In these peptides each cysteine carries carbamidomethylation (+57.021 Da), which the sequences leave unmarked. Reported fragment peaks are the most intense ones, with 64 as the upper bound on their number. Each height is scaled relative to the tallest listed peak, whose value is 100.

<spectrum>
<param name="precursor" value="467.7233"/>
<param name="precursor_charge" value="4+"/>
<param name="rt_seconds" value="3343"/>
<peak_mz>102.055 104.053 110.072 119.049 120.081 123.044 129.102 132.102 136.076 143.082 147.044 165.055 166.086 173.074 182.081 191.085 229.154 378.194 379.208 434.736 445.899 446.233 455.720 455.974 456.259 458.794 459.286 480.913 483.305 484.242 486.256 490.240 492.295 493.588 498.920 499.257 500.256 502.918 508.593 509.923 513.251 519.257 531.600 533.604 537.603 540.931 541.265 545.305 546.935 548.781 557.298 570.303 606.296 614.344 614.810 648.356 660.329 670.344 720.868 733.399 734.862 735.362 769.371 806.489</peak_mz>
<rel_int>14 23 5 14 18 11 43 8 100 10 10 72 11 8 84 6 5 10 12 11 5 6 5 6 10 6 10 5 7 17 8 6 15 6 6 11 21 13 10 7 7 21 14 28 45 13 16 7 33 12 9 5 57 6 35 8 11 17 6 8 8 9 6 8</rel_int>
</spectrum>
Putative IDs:
- DERTPRLMPDKESMY 99%
PTMs: none; Theoretical neutral mass: 1866.8604 Da; Error: +2.0 ppm; Bond coverage: 9 of 14; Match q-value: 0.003; Measured neutral mass: 1866.864 Da
Assignments: 102.055 is imm(E), 104.053 is imm(M), 136.076 is imm(Y), 182.081 is y1, 378.194 is b6(2+), 434.736 is b7(2+), 490.240 is b12(3+), 500.256 is b8(2+), 519.257 is b13(3+), 548.781 is b9(2+), 606.296 is b10(2+), 670.344 is b11(2+), 734.862 is b12(2+), 735.362 is b12(2+) iso1, 769.371 is b13-H2O(2+)

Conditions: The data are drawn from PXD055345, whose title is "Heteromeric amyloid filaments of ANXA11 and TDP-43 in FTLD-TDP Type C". Source species: Homo sapiens. Recorded for this sample: material: prefrontal cortex, sarkosyl-insoluble filament extract; clinical group: FTLD-TDP type C; extract: sarkosyl-insoluble, chymotrypsin digest; fraction: 2. Proteolytic enzyme: chymotrypsin. Instrument used: Q Exactive Plus. Fragmentation used: HCD.